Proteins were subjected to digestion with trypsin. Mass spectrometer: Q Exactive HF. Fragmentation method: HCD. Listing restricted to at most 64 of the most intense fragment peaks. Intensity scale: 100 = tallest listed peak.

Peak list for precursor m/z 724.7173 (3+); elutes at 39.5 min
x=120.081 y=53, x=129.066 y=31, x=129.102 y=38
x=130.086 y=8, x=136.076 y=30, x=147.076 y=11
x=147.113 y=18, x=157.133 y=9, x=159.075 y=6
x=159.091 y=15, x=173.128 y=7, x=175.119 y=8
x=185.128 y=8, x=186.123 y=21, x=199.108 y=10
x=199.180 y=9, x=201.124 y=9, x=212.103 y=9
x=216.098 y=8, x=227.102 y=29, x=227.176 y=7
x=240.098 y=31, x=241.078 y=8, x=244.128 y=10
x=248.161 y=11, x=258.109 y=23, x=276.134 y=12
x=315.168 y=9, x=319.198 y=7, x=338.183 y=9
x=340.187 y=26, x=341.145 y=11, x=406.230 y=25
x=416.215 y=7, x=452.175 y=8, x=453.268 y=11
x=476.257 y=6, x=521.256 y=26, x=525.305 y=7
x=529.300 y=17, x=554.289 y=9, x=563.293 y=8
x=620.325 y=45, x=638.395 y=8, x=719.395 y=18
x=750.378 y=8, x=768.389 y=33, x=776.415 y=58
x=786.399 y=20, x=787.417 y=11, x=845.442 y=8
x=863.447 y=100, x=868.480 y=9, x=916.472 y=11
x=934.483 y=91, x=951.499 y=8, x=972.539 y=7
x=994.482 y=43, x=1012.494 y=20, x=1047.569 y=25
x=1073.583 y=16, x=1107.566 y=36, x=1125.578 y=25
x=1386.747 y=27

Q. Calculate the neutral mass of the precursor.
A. It comes to 2171.130 Da, via (m/z − 1.00728) × 3.

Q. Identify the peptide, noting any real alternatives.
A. EQTEGKIPELLASGVVDSATK 99%

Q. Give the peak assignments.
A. y1-H2O (129.102); y1-NH3 (130.086); y1 (147.113); internal-LA-CO (157.133); internal-AS (159.075); internal-LA (185.128); internal-GK (186.123); internal-PE-CO (199.108); internal-LL-CO (199.180); internal-ASG (216.098); internal-PE (227.102); internal-LL (227.176); b2-H2O (240.098); internal-SGV (244.128); y2 (248.161); b2 (258.109); internal-EGK (315.168); y3 (319.198); internal-IPE (340.187); b3-H2O (341.145); y4 (406.230); internal-TEGK (416.215); internal-IPEL (453.268); y5 (521.256); b10-H2O 2+ (554.289); b10 2+ (563.293); y6 (620.325); y7 (719.395); b7-H2O (768.389); y8 (776.415); b7 (786.399); y9-H2O (845.442); y9 (863.447); y10-H2O (916.472); y10 (934.483); b9-H2O (994.482); b9 (1012.494); y11 (1047.569); b10-H2O (1107.566); b10 (1125.578); y14 (1386.747)

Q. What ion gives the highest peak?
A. The peak at m/z 863.447 is y9: the last 9 residues (SGVVDSATK), charge 1+.